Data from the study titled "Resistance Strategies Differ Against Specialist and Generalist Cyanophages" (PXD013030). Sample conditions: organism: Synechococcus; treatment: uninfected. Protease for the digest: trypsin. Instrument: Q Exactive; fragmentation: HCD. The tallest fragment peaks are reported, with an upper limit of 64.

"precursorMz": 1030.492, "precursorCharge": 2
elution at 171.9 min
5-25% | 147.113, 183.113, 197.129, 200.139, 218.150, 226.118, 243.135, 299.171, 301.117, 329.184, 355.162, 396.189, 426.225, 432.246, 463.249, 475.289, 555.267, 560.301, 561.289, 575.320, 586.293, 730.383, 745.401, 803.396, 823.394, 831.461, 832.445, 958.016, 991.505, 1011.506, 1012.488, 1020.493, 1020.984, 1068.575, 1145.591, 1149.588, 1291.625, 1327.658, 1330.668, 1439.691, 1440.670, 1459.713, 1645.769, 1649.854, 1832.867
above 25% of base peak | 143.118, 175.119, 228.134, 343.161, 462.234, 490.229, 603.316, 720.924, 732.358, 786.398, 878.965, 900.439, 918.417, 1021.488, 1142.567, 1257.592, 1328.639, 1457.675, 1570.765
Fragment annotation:
- a1, 143.118
- y1, 147.113
- a2, 200.139
- y2, 218.150
- b2, 228.134
- internal-IE, 243.135
- b3, 343.161
- internal-PEQ, 355.162
- y4, 432.246
- a4, 462.234
- b4, 490.229
- y5, 560.301
- a5, 575.320
- b5, 603.316
- b6, 732.358
- y7, 786.398
- b7, 803.396
- y8, 900.439
- b8, 918.417
- precursor-H2O²⁺, 1021.488
- y10, 1142.567
- y11, 1257.592
- y12, 1328.639
- y13, 1457.675
- y14, 1570.765
- y16, 1832.867
Top hit: (+57.02)-LGDFIEADIENPEQDVAK
Probability correct: 70%
Also possible: none
Precursor neutral mass: 2058.969 Da